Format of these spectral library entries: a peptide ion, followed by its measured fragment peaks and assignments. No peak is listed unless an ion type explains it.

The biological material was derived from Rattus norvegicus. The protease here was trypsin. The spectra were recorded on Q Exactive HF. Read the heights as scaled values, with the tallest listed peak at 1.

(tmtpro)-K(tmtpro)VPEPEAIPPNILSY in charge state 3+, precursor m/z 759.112
pic 136.076 / 0.077 (imm(Y))
pic 182.081 / 0.055 (y1)
pic 212.103 / 0.054 (int PN)
pic 269.114 / 0.062 (y2)
pic 305.215 / 0.055 (tag ion)
pic 309.156 / 0.323 (int PPN)
pic 422.240 / 0.177 (int IPPN)
pic 535.324 / 0.058 (int PPNIL)
pic 737.516 / 0.052 (b1)
pic 803.431 / 0.115 (y7)
pic 836.585 / 0.185 (b2)
pic 1062.681 / 0.296 (b4)
pic 1288.777 / 0.317 (b6)
pic 1331.820 / 0.116 (a7)
pic 1359.814 / 0.962 (b7)
pic 1444.904 / 0.142 (a8)
pic 1454.886 / 0.036 (b8-H2O)
pic 1472.898 / 1.000 (b8)
Chance of being right: 99%

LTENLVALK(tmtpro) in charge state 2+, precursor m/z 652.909
pic 187.144 / 0.065 (a2)
pic 197.128 / 0.106 (b2-H2O)
pic 215.139 / 0.108 (b2)
pic 305.215 / 0.276 (tag ion)
pic 326.171 / 0.072 (b3-H2O)
pic 345.141 / 0.158 (int TEN)
pic 357.177 / 0.090 (int ENL)
pic 430.230 / 0.072 (a4)
pic 440.214 / 0.057 (b4-H2O)
pic 441.197 / 0.063 (b4-NH3)
pic 451.320 / 0.642 (y1)
pic 458.225 / 0.201 (b4)
pic 543.314 / 0.070 (a5)
pic 564.404 / 0.459 (y2)
pic 571.309 / 0.118 (b5)
pic 635.441 / 1.000 (y3)
pic 734.510 / 0.589 (y4)
pic 847.594 / 0.078 (y5)
Chance of being right: 99%